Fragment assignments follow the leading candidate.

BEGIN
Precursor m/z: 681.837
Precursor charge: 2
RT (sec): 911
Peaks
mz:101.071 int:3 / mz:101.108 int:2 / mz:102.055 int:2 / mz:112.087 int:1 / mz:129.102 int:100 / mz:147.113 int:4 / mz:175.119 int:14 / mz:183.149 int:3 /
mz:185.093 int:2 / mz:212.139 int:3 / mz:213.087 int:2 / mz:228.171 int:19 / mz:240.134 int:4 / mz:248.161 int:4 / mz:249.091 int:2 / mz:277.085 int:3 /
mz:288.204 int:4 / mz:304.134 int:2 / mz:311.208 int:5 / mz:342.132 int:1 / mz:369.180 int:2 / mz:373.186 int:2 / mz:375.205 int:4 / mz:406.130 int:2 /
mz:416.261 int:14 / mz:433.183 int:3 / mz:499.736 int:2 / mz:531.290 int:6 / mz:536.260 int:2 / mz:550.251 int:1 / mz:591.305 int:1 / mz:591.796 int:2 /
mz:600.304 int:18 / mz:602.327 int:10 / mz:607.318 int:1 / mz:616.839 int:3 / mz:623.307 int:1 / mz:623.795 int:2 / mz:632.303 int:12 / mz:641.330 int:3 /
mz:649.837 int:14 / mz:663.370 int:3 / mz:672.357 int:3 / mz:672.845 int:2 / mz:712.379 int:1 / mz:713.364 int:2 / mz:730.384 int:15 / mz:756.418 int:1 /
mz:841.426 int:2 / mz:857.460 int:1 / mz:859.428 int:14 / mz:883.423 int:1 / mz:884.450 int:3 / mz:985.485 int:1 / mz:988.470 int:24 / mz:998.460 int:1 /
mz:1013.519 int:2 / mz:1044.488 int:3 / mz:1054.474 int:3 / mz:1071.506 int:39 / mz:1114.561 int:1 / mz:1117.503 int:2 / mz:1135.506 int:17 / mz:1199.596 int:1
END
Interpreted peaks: 175.12 -> y1 +R; 288.20 -> y2 +I; 416.26 -> y3 +Q; 531.29 -> y4 +D; 602.33 -> y5 +A; 730.38 -> y6 +Q; 859.43 -> y7 +E; 988.47 -> y8 +E; 1135.51 -> y9 +M[Oxidation]; 632.30 -> y10(2+) +K; 228.17 -> b2 +VK; 375.21 -> b3 +M[Oxidation]; 712.38 -> y6-H2O; 713.36 -> y6-NH3; 1071.51 -> y9-CH4SO; 1117.50 -> y9-H2O; 1199.60 -> y10-CH4SO; 600.30 -> y10-CH4SO(2+); 623.80 -> y10-NH3(2+); 311.21 -> b3-CH4SO; 649.84 -> parent-CH4SO(2+); 406.13 -> M[Oxidation]EE internal; 101.07 -> imm. Q; 101.11 -> imm. K; 102.06 -> imm. E; 112.09 -> imm. R-NH3
Call: VKM[Oxidation]EEQADQIR (99%)
Mods: oxidation on M3
Elemental formula: C55H95N17O21S
Calculated monoisotopic mass: 1361.6609 Da
Cleavages seen: 10 of 10
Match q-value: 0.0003
Observed mass: 1361.659 Da

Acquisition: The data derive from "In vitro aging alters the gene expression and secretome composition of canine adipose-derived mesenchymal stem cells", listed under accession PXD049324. The sample was obtained from Canis lupus familiaris. The digest was prepared with trypsin. The instrument used was Q Exactive Plus.